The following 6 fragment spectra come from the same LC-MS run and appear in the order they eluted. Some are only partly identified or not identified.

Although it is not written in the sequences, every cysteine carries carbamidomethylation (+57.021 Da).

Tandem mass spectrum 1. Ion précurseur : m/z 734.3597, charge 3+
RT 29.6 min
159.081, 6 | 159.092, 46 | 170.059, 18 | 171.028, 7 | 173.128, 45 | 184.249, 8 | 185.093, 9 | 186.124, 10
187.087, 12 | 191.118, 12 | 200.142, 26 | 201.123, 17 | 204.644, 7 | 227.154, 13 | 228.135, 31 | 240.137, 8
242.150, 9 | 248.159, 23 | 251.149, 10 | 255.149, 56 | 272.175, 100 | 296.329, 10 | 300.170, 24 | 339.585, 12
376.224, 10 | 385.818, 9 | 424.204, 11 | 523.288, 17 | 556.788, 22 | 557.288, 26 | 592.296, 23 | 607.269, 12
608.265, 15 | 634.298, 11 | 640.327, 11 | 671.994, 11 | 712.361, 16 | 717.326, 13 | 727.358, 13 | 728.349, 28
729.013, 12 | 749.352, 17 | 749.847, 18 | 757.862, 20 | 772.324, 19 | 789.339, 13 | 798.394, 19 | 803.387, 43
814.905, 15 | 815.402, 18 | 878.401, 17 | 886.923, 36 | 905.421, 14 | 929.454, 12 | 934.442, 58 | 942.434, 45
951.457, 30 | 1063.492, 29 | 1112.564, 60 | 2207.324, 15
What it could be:
* WLQGSHQNHPSIEYFQTK as its M+1 isotope (confident, 99%)
Ions assigned: 248.16 [y2], 376.22 [y3], 523.29 [y4], 815.40 [y6], 1112.56 [y9], 556.79 [y9(2+)], 814.91 [y13(2+)], 886.92 [y15(2+)], 671.99 [y17(3+)], 300.17 [b2], 951.46 [b8], 757.86 [b13(2+)], 878.40 [y15-NH3(2+)], 942.43 [y16-NH3(2+)], 749.35 [b13-NH3(2+)], 272.18 [a2], 728.35 [precursor-NH3(3+)], 173.13 [int SI-CO], 185.09 [int PS], 201.12 [int SI], 242.15 [int LQ], 159.09 [immonium W], 557.29 [y9(2+)+i]

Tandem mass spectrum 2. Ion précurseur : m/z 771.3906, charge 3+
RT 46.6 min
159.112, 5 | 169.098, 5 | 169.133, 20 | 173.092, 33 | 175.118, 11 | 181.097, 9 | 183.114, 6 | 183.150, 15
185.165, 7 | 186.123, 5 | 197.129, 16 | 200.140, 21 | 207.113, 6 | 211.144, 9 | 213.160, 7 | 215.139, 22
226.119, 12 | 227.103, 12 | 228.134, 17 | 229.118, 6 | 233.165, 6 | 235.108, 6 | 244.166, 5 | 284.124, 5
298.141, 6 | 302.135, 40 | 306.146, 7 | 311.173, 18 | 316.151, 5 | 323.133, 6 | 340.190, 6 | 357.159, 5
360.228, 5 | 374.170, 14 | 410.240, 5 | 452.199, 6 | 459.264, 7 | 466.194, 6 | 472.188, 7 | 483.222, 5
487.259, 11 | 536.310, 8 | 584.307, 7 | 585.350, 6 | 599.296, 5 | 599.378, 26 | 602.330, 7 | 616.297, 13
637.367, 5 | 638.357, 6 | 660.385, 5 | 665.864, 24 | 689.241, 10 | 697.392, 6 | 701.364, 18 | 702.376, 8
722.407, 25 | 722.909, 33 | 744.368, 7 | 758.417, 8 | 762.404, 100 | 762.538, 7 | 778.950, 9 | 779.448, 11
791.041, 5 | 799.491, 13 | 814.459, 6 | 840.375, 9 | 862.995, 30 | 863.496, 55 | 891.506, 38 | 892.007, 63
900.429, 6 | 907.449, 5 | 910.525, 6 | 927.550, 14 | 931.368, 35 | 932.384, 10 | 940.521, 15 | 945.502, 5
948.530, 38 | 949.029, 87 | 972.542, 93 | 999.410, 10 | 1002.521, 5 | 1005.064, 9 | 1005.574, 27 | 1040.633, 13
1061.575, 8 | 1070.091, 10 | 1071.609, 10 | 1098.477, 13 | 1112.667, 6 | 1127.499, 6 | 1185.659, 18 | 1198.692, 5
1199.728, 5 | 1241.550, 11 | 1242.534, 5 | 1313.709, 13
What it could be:
* NKPCVN[Deamidated]GCPVNVPIPEFIEK (likely, 75%)
* anything else (unlikely, 25%)
Ions assigned: 536.31 [y4], 762.40 [y6], 972.54 [y8], 1071.61 [y9], 1185.66 [y10], 599.30 [b5], 931.37 [b8], 466.19 [b8(2+)], 1127.50 [b10], 1241.55 [b11], 226.12 [b2-NH3], 311.17 [int PVN], 340.19 [int IPE], 357.16 [int PCV], 374.17 [int PEF], 410.24 [int PVNV], 472.19 [int PCVN[Deamidated]], 487.26 [int IPEF], 584.31 [int PIPEF], 616.30 [int PEFIE], 689.24 [int PCVN[Deamidated]GC], 697.39 [int PIPEFI]

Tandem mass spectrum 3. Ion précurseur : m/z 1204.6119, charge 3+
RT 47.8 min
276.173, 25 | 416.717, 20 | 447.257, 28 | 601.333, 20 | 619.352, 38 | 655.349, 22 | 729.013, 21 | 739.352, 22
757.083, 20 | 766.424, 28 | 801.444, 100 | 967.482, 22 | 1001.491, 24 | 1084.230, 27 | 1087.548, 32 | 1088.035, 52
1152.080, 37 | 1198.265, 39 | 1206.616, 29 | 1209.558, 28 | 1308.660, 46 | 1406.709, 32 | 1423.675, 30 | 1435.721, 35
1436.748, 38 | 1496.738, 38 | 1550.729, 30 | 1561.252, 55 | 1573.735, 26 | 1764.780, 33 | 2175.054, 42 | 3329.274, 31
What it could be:
* TLFKEFAENEVKPLAQ[Deamidated]DVDETEQFPKETAQK as its M+1 isotope (probable, 85%)
* anything else (unlikely, 15%)
Ions assigned: 447.26 [y4], 801.44 [y7], 1435.72 [y12], 1550.73 [y13], 2175.05 [y19], 1088.04 [y19(2+)], 1152.08 [y20(2+)], 1496.74 [y26(2+)], 1561.25 [y27(2+)], 619.35 [b5], 766.42 [b6], 1209.56 [b10], 1308.66 [b11], 1436.75 [b12], 601.33 [b5-H2O], 1573.74 [b27-H2O(2+)], 1198.27 [precursor-H2O(3+)], 276.17 [int FK]

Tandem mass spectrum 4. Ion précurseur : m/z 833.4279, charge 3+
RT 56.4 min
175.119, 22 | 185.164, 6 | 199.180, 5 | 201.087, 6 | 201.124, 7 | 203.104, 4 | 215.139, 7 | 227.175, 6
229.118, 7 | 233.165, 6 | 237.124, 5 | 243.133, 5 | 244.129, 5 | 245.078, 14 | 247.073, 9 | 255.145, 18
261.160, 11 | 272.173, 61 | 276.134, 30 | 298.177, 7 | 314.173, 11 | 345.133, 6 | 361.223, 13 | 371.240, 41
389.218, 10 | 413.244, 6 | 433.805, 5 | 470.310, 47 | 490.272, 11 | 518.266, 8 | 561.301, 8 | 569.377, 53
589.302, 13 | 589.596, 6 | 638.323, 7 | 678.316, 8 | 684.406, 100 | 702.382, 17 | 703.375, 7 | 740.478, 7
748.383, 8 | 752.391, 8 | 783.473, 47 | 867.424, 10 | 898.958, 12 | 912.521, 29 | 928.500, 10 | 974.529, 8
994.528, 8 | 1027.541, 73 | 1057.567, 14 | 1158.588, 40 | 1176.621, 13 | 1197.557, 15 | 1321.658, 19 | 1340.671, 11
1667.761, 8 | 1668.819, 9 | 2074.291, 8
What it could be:
* GAFLEAIKGSTTYMDEVDVVVPR as its M+1 isotope (confident, 99%)
Ions assigned: 175.12 [y1], 272.17 [y2], 371.24 [y3], 470.31 [y4], 569.38 [y5], 684.41 [y6], 783.47 [y7], 912.52 [y8], 1027.54 [y9], 1158.59 [y10], 1321.66 [y11], 276.13 [b3], 389.22 [b4], 518.27 [b5], 589.30 [b6], 702.38 [b7], 974.53 [b10], 1176.62 [b12], 255.15 [y2-NH3], 1057.57 [b11-H2O], 361.22 [a4], 561.30 [a6], 201.09 [int EA], 201.12 [int EV-CO], 203.10 [int TT], 215.14 [int LE-CO], 229.12 [int EV], 233.17 [int FL-CO], 243.13 [int LE], 245.08 [int DE], 247.07 [int MD], 261.16 [int FL], 314.17 [int LEA]

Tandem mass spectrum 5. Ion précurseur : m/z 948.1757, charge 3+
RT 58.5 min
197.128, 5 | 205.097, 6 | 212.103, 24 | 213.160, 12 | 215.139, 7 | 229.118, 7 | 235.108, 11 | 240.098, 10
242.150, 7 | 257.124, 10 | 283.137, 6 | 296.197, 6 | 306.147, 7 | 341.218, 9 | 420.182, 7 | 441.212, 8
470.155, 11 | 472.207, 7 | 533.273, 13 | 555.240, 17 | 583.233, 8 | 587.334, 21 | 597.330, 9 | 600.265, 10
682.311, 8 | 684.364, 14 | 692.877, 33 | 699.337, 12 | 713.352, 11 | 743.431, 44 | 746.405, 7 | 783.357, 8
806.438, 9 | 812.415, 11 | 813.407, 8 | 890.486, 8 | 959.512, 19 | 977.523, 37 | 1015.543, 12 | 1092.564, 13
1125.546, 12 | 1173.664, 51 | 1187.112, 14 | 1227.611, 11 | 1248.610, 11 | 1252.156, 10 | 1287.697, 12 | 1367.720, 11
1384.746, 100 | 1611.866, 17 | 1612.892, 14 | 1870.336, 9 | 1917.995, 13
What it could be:
* VIQQDDIISFAGGLPNPVSFPKEELK as its M+1 isotope (probable, 90%)
Ions assigned: 743.43 [y6], 890.49 [y7], 977.52 [y8], 1173.66 [y10], 587.33 [y10(2+)], 1287.70 [y11], 1384.75 [y12], 692.88 [y12(2+)], 1611.87 [y15], 806.44 [y15(2+)], 1015.54 [y19(2+)], 1187.11 [y22(2+)], 213.16 [b2], 341.22 [b3], 699.34 [b6], 812.42 [b7], 959.51 [y8-H2O], 1367.72 [y12-NH3], 684.36 [y12-NH3(2+)], 682.31 [b6-NH3], 197.13 [int PV], 212.10 [int PN], 229.12 [int DI], 235.11 [int SF], 242.15 [int IQ], 257.12 [int QQ], 306.15 [int SFA], 472.21 [int QDDI]

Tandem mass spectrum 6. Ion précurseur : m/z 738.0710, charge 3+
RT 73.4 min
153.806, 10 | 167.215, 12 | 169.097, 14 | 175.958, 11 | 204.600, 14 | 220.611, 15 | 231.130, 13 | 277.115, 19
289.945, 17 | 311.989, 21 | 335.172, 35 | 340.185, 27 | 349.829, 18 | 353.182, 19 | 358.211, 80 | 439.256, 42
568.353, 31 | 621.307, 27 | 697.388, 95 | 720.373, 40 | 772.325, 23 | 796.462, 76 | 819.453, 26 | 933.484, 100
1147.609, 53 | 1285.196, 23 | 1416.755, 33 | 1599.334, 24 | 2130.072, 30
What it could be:
* GRFIFGYVEKVPVVIM[Oxidation]Q[Deamidated]GR (possible, 55%)
* anything else (possible, 45%)
Ions assigned: 621.31 [y5], 720.37 [y6], 819.45 [y7], 697.39 [b12(2+)], 796.46 [b14(2+)]

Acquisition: The study's record names Anaerostipes caccae and Pseudoramibacter alactolyticus. Proteomics of the chain-elongating bacteria Pseudoramibacter alactolyticus and Anaerostipes caccae grown on lactate with added acetate. For P. alactolyticus, the effect of leaving out acetate on the soluble proteome was also tested by comparing cultures grown on lactate with and without acetate. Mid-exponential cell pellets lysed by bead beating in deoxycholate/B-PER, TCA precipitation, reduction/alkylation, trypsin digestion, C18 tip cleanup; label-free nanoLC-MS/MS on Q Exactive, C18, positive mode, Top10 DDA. Proteins were subjected to digestion with trypsin. The spectra come from Q Exactive, and fragmentation was by HCD.